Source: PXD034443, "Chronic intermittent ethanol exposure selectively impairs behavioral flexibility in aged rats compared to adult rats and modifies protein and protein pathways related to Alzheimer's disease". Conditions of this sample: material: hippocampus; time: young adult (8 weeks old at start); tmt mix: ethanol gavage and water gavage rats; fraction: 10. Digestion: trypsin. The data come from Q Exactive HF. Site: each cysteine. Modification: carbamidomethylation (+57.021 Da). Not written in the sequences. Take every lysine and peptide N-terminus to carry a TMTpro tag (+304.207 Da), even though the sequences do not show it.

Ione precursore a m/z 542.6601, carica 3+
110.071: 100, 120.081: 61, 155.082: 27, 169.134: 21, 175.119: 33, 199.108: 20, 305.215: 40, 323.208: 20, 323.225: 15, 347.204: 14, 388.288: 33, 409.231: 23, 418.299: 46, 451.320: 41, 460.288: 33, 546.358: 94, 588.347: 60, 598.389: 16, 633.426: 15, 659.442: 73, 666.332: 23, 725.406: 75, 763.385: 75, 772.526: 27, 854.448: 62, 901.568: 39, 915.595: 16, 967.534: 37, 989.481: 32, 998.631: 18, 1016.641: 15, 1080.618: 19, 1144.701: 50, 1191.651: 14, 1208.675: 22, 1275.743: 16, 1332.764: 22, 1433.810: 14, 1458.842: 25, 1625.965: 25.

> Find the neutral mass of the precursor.
Using (m/z − 1.00728) × 3, the mass is 1624.958 Da.

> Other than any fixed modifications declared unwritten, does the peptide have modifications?
No, there is none to report.

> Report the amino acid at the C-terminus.
The residue is arginine (R).

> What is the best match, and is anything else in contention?
#1 IQLLEHQLATR - high, 99%

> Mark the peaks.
{"imm(H)": 110.071, "y1": 175.119, "tag ion": 305.215, "y3": 347.204, "b1": 418.299, "y4": 460.288, "b2": 546.358, "y5": 588.347, "b3": 659.442, "y6": 725.406, "b4": 772.526, "y7": 854.448, "b5": 901.568, "y8": 967.534, "y9": 1080.618, "y10-NH3": 1191.651, "y10": 1208.675, "p": 1625.965}

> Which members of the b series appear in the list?
b1, b2, b3, b4 and b5.

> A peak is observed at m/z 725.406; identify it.
At m/z 725.406: y6, corresponding to the last 6 residues (HQLATR), charge 1+.